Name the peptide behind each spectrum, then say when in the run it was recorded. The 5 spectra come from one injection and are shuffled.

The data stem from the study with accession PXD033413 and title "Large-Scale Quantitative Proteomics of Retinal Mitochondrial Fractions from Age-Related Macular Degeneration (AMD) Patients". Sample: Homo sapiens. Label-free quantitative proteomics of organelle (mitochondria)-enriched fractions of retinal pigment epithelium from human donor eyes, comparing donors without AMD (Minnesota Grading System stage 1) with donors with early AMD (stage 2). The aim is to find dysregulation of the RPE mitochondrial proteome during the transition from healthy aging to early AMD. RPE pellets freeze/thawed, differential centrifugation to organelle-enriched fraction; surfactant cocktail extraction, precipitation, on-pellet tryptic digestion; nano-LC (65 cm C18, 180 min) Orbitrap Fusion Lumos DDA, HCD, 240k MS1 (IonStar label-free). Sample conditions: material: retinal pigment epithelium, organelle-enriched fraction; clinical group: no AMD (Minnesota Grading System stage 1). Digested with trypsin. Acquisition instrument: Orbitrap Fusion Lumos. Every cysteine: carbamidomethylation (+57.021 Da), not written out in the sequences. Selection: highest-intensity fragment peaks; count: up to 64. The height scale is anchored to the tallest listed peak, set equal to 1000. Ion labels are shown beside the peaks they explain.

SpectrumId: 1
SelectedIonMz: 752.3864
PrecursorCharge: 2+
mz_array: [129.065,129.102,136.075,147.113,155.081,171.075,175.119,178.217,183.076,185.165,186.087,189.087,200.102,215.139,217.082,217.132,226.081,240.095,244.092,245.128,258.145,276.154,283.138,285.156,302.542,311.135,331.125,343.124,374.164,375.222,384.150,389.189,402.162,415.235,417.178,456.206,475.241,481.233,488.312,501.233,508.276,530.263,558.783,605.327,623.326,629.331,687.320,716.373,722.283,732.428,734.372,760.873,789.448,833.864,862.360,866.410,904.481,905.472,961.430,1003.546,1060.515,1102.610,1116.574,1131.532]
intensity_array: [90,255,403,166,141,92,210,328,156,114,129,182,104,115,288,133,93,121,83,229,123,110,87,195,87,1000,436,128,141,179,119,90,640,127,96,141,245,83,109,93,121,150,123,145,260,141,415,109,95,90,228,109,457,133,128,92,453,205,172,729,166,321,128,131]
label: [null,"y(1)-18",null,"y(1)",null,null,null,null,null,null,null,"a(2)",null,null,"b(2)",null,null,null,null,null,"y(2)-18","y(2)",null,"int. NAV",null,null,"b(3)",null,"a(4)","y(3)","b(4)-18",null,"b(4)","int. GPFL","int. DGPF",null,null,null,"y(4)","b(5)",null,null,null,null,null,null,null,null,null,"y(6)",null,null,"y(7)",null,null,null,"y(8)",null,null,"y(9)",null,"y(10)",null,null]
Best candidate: SENAVVDGPFLVEK 0.99
Recorded at 78.4 min

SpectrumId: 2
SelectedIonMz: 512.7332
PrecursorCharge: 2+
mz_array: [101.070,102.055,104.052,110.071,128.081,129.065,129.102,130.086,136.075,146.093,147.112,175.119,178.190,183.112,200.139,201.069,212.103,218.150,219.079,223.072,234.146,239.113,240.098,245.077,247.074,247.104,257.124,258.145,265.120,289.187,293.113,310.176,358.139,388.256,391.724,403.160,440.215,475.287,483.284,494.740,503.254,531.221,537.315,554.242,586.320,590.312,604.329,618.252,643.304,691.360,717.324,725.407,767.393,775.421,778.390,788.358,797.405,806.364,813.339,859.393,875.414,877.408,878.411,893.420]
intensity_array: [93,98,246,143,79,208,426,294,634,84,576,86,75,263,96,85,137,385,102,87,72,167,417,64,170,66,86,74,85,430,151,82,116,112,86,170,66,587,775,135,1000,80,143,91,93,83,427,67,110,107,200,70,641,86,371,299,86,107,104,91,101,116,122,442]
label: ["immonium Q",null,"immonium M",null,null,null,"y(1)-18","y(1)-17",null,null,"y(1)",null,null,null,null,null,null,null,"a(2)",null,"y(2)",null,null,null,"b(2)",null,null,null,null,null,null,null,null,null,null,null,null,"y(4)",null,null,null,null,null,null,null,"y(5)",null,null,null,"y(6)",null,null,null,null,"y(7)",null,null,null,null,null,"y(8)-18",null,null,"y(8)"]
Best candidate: MDSTDQISK 0.99
Likely also present: QQYESVAAK (2+, m/z 512.26): y(2) 218.150, b(2) 257.124, y(3) 289.187, y(4) 388.256, y(6) 604.329, y(7) 767.393, b(7) 806.364, b(8) 877.408
Recorded at 22.6 min

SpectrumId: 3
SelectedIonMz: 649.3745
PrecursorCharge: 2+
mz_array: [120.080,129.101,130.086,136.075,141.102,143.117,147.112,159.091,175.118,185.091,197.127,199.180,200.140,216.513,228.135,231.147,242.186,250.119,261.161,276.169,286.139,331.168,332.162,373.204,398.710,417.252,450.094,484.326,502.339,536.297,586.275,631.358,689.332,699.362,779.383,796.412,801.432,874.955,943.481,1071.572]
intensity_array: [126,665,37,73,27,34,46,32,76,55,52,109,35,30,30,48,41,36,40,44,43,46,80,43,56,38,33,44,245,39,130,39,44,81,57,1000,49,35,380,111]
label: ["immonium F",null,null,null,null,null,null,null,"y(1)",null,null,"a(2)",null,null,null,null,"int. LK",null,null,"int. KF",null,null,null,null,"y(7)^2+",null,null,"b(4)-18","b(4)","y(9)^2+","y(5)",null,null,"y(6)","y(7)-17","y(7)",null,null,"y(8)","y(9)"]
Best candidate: LLKFPLGPCPR 0.99
Recorded at 70.5 min

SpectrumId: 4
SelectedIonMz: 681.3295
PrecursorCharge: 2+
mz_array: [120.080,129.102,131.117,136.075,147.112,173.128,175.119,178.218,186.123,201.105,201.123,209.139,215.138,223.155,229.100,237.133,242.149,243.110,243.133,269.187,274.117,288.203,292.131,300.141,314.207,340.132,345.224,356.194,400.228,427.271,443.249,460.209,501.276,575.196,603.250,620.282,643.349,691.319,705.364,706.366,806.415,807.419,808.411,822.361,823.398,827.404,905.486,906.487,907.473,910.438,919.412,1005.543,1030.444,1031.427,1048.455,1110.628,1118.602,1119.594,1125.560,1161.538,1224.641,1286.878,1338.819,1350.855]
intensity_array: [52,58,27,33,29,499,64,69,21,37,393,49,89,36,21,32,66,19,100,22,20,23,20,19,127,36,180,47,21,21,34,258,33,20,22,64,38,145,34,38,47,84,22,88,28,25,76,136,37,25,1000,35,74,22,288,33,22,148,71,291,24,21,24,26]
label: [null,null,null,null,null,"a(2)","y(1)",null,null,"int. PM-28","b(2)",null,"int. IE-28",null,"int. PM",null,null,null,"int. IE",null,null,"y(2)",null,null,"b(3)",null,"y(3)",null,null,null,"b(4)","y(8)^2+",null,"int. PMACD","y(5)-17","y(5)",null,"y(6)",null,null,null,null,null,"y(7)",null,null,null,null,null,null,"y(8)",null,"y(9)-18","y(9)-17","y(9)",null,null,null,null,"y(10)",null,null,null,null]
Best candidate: TVIEPMACDGLR 0.99
Likely also present: IQNVVTSFAPQR (2+, m/z 680.37): b(2) 242.149, b(3) 356.194, y(3) 400.228, y(6) 705.364, y(7) 806.415, y(8) 905.486
Recorded at 60.8 min

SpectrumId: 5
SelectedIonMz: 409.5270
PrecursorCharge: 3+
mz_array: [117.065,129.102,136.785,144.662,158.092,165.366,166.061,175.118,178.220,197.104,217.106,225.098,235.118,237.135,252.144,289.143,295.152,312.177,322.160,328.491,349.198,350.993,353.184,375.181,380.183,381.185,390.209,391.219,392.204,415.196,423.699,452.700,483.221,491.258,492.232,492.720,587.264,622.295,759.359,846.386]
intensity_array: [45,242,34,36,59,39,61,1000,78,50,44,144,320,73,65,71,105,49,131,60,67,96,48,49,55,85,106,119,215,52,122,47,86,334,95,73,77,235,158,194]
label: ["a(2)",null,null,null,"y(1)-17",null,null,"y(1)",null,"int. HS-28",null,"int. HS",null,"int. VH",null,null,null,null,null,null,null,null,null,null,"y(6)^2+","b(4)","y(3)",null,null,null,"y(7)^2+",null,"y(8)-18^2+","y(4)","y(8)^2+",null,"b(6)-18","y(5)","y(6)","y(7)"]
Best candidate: SGVHSHMTNTR 0.99
Recorded at 18.5 min